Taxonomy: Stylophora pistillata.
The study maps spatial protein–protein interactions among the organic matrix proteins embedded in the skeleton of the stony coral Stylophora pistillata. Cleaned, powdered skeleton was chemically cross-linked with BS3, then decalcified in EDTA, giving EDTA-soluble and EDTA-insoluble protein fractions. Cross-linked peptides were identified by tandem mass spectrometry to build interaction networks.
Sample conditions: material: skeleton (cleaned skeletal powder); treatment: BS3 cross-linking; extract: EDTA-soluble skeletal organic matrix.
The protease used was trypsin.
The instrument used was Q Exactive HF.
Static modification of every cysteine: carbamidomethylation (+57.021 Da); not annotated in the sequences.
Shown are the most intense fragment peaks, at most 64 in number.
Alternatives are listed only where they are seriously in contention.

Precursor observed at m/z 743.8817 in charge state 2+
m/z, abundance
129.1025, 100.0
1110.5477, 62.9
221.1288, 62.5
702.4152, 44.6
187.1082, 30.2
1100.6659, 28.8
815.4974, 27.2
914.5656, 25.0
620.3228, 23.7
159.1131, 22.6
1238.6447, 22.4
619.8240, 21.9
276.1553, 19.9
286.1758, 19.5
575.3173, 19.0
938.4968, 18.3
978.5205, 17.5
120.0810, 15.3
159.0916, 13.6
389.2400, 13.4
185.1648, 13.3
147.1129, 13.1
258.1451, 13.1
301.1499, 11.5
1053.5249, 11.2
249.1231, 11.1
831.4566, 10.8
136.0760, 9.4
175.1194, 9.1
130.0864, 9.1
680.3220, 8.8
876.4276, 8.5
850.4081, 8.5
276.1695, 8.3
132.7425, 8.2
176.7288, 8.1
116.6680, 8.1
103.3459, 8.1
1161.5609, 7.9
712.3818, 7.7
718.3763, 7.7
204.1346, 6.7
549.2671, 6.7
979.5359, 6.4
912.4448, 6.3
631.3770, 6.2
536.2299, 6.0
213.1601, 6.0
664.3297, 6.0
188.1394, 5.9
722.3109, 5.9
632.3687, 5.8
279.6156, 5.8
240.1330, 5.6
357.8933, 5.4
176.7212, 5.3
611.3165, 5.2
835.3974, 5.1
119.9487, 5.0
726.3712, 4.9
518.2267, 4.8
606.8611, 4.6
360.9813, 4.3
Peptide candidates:
#1 TFKGN[+0.9840]SYLWLEK: high
Calculated monoisotopic mass: 1485.7504 Da
Mass error: -1.0 ppm
Share of listed intensity explained: 52%
Cleavages seen: 8 of 11
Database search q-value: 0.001
Fragment annotation: [(147.1129, "y1"), (276.1553, "y2"), (389.2400, "y3"), (575.3173, "y4"), (938.4968, "y7"), (1053.5249, "y8"), (1110.5477, "y9"), (1238.6447, "y10"), (619.8240, "y10^2"), (249.1231, "b2"), (549.2671, "b5"), (912.4448, "b8"), (129.1025, "y1-18"), (130.0864, "y1-17"), (258.1451, "y2-18"), (611.3165, "y10-17^2"), (221.1288, "a2"), (301.1499, "internal-KGN[+0.9840]"), (120.0810, "imm. F"), (136.0760, "imm. Y"), (159.0916, "imm. W"), (620.3228, "y10^2 13C")]